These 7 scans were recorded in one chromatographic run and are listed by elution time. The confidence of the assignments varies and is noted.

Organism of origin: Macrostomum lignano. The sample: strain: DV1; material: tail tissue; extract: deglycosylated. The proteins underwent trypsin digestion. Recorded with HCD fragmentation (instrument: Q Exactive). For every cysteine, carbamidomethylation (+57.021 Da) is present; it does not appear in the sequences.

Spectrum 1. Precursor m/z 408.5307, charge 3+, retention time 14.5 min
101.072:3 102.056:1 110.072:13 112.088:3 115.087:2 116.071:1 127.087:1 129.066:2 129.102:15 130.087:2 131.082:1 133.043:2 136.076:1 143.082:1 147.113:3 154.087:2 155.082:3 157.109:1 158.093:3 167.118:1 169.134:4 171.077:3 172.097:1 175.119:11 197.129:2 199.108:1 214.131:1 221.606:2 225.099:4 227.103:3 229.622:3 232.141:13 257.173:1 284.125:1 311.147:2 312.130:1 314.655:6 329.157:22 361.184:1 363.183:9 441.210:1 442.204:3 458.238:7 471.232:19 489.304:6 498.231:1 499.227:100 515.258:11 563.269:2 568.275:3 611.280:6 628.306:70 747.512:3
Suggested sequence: none found

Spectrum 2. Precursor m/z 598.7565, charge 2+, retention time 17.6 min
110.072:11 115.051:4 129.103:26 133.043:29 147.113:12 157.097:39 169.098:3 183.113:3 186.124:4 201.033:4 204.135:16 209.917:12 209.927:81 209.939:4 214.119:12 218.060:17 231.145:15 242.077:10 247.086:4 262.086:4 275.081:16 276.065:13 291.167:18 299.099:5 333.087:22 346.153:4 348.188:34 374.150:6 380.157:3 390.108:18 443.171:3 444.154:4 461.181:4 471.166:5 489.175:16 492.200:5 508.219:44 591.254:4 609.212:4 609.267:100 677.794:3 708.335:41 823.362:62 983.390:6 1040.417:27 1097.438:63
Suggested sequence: no reliable match

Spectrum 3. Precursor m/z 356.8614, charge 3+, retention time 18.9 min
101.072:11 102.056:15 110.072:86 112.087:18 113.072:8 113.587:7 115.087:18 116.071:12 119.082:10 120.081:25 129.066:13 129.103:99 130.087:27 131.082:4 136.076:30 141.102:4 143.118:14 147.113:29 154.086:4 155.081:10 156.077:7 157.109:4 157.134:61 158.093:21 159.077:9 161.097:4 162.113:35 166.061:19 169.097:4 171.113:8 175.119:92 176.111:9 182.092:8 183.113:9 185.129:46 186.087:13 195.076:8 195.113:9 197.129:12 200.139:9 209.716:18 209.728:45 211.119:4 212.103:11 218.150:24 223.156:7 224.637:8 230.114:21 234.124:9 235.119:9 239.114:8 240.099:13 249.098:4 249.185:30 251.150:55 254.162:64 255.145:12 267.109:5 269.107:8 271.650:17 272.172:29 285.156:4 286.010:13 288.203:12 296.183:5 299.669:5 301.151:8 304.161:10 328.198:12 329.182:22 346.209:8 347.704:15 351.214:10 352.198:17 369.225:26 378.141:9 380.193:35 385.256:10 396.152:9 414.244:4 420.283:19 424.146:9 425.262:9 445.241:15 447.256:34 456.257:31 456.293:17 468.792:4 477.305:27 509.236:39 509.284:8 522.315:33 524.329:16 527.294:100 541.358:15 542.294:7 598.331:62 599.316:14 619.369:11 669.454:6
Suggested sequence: IHEEITQAK
Certainty: firm
Could also be: none in contention
Chemical formula: C46H77N13O16 | Theoretical neutral mass: 1067.5611 Da | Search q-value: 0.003
Annotation:
- immonium Q, 101.072
- immonium E, 102.056
- immonium H, 110.072
- y1-H2O, 129.103
- y1-NH3, 130.087
- y1, 147.113
- y2-H2O, 200.139
- y2, 218.150
- a2, 223.156
- b2, 251.150
- y3-H2O, 328.198
- y3-NH3, 329.182
- y3, 346.209
- a3, 352.198
- b3, 380.193
- y4, 447.256
- b4, 509.236

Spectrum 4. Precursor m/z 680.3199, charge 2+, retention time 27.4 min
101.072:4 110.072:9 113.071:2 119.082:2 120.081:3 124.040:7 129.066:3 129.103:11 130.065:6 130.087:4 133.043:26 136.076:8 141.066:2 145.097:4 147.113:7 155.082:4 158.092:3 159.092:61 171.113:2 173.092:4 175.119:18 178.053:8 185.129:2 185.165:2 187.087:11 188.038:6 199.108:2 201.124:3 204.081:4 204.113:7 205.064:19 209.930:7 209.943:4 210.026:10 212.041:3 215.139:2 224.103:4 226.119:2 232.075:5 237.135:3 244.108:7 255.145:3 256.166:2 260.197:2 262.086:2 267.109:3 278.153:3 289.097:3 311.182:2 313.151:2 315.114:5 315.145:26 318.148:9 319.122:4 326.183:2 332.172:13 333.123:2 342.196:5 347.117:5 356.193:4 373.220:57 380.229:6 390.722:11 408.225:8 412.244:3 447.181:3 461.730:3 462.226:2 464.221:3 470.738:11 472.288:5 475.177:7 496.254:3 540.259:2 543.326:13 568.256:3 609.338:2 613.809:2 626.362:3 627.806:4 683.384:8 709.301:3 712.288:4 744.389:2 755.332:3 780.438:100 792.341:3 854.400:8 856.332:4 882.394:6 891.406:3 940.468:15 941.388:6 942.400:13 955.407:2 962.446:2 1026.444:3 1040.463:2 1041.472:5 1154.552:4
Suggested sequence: unidentified

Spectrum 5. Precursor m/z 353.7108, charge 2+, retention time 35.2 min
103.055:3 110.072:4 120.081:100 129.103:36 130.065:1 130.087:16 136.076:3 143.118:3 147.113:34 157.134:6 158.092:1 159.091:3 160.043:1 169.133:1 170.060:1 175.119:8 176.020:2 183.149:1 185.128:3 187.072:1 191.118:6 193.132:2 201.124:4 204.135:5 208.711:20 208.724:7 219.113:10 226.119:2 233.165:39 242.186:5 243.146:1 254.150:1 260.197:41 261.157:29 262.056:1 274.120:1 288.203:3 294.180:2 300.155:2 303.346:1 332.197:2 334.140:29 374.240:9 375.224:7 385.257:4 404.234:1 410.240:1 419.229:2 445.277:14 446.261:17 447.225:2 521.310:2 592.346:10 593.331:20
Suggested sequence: unknown

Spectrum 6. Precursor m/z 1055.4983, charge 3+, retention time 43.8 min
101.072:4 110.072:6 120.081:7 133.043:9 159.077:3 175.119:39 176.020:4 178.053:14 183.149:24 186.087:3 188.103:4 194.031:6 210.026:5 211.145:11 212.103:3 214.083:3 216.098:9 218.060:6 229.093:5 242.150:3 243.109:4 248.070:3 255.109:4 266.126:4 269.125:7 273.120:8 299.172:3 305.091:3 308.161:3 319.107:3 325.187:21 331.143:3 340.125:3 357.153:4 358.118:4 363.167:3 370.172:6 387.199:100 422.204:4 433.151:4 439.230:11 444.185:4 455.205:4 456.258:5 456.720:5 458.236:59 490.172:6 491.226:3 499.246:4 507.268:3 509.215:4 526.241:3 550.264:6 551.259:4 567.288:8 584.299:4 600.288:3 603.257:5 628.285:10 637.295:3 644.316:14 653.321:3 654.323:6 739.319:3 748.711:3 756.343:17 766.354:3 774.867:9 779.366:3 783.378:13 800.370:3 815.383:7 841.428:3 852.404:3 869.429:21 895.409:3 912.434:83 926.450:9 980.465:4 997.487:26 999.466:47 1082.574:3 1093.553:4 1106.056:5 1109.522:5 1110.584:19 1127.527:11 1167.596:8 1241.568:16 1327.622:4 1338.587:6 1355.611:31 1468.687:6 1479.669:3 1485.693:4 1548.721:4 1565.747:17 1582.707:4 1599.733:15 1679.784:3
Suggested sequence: no confident match

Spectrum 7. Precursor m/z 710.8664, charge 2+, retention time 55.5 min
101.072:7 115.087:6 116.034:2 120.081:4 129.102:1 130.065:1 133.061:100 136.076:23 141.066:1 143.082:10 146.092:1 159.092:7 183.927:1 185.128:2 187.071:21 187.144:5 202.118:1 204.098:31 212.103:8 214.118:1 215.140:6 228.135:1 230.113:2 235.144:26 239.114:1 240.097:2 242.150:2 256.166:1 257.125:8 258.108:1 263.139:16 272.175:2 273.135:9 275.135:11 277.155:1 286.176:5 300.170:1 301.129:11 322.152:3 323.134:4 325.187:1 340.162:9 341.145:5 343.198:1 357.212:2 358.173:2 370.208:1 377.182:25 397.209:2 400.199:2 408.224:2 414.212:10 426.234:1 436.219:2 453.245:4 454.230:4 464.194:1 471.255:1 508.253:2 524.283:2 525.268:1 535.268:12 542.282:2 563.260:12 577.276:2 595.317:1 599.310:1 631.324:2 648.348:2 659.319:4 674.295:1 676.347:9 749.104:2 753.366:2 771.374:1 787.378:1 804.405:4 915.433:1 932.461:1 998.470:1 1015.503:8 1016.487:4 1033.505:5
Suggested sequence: no peptide assigned